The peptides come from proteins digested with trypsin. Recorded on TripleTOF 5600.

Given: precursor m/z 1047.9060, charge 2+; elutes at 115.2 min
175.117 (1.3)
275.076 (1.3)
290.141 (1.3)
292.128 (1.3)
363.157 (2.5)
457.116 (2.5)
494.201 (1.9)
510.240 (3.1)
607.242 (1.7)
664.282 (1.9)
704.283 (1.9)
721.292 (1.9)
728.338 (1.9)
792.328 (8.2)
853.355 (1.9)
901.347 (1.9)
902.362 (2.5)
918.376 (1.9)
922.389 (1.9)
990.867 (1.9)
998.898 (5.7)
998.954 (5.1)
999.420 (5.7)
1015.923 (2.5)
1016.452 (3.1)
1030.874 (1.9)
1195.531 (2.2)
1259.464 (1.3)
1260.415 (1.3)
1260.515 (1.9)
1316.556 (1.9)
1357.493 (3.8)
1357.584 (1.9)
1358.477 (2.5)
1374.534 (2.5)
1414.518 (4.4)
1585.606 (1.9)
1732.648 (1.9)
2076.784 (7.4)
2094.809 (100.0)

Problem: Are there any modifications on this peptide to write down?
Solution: Yep: oxidation on M10, phosphorylation on S12 and oxidation on M17.

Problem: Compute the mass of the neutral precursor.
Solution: 2093.797 Da; that is (m/z − 1.00728) times 2.

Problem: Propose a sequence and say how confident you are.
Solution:
1. YQAFNGGPPM[Oxidation]GS[Phospho]PSNGM[Oxidation]DR, probability 0.99

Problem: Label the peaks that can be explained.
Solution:
y1 175.117
y2 290.141
y4 494.201
y7 792.328
y11 1260.415
y12 1357.493
y13 1414.518
y15 1585.606
y16 1732.648
y17++ 902.362
b2 292.128
b4 510.240
y9-H3PO4 918.376
y13-H3PO4 1316.556
y17-H3PO4++ 853.355
b5-NH3 607.242
b6-NH3 664.282
b7-NH3 721.292
parent-H3PO4++ 998.898
parent 2094.809

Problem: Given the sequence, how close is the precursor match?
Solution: m/z calculated: 1047.9059. Resulting error: +0.1 ppm.

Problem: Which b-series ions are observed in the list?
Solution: b2 and b4.

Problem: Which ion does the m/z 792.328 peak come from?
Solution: m/z 792.328 is y7: the last 7 residues (PSNGMDR), charge 1+.